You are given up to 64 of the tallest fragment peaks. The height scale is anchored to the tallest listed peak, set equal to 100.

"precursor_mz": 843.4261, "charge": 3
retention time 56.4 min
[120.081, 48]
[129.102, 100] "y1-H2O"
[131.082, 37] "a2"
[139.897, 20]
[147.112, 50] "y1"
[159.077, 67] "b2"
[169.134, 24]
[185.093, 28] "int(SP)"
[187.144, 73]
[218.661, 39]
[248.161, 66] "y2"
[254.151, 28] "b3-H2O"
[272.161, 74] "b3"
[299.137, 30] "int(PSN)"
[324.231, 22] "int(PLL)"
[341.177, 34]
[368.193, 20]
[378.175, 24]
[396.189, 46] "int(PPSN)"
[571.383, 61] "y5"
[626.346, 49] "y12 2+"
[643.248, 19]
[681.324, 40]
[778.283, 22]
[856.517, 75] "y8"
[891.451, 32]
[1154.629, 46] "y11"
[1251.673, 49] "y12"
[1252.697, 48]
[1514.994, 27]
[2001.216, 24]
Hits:
* SALASLDDNMATSPPSNPTSPLLTK 0.90
Modified residues: none | Monoisotopic mass: 2527.2476 Da | Matched intensity: 63% | Backbone bonds with an ion: 8 of 24 | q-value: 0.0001 | Observed mass: 2527.256 Da

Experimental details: The sample: material: conidial surface peptides (trypsin shaving); medium: potato dextrose agar. Peptides were produced with trypsin as the protease. The instrument used was Q Exactive HF.